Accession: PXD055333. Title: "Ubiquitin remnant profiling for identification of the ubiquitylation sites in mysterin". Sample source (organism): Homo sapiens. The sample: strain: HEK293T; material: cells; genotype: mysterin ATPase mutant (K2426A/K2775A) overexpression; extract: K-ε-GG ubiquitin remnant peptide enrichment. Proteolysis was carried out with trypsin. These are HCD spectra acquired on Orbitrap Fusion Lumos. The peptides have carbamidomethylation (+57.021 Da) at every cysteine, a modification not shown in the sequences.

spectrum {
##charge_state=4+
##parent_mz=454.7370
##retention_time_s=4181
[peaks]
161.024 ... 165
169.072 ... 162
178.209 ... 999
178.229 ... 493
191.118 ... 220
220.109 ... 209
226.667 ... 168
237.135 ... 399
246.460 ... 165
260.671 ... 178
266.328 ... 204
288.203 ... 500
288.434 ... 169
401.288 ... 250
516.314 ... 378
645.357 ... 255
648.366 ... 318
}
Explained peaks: 237.135: b(2), 288.203: y(2), 401.288: y(3), 516.314: y(4), 645.357: y(5)
Candidate: VHFEESSK[GG]LEDLLR
ID confidence: 0.90
Calculated mass: 1814.9163 Da
Error: +1.4 ppm
Intensity explained: 34%
Organism: Homo sapiens